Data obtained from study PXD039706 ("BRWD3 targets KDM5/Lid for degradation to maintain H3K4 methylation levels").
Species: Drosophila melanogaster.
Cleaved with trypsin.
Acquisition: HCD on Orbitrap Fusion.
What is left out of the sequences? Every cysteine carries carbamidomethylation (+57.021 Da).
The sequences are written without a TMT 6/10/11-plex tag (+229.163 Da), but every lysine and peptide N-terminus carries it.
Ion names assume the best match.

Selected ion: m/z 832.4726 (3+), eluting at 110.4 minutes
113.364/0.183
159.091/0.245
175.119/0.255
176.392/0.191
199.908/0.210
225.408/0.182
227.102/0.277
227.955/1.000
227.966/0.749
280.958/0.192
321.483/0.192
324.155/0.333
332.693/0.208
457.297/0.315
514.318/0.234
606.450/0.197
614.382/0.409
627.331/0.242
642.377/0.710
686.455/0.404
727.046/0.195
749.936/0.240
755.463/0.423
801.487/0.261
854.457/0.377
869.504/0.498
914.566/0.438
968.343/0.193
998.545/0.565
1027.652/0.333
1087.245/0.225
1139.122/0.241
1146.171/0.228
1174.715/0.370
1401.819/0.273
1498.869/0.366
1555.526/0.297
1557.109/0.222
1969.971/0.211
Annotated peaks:
* 175.119 = y1 +R
* 686.455 = y6
* 801.487 = y7 +D
* 914.566 = y8 +L
* 1027.652 = y9 +I
* 1174.715 = y10 +F
* 457.297 = b2 +NI
* 514.318 = b3 +G
* 642.377 = b4 +Q
* 755.463 = b5 +L
* 869.504 = b6 +N
* 998.545 = b7 +E
* 614.382 = a4
* 324.155 = EPP internal
Match: NIGQLNEPPEFILDLVTVVR [99%]
Theoretical neutral mass: 2494.3998 Da | Intensity explained: 44% | Bonds covered: 12 of 19 | Measured neutral mass: 2494.396 Da | Residues the ladder does not order: N1-I2, P8-E10, L15-V19